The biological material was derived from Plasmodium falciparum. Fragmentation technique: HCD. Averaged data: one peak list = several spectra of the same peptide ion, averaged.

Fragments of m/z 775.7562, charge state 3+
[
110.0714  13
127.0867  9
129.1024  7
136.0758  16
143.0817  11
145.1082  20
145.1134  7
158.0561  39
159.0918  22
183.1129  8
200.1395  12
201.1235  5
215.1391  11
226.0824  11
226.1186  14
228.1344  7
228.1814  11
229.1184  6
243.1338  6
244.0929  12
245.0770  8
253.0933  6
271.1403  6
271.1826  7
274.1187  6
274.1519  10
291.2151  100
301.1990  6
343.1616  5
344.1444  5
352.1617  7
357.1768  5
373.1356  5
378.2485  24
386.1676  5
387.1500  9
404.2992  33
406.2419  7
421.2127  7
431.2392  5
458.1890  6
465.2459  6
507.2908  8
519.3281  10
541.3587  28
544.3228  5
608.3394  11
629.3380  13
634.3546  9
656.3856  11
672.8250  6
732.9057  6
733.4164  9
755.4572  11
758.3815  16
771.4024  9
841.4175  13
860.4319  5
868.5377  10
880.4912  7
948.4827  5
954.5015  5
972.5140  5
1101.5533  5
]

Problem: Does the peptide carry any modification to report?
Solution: Yes, an iTRAQ 4-plex tag on the N-terminus and an iTRAQ 4-plex tag on K17.

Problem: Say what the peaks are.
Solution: y1 (291.2151); y2 (404.2992); y3 (541.3587); y3++ (271.1826); y4 (656.3856); y5 (755.4572); y6 (868.5377); b1 (274.1519); b4 (629.3380); b5 (758.3815); b7 (972.5140); b8 (1101.5533); b6-H2O (841.4175); b7-H2O (954.5015); int(VDH) (352.1617); int(LEN) (357.1768); int(ENE) (373.1356); int(IVDH) (465.2459); imm H (110.0714); tag ion (145.1082)

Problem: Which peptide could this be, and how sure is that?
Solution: (+144.10)-ELNQETLENEIIVDHIK(+144.10) (0.99)

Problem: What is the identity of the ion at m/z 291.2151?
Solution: Peak at m/z 291.2151, assigned y1: the last residue (K), charge 1+.

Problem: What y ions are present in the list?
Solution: y1, y2, y3, y4, y5 and y6.

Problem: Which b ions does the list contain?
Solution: b1, b4, b5, b7 and b8.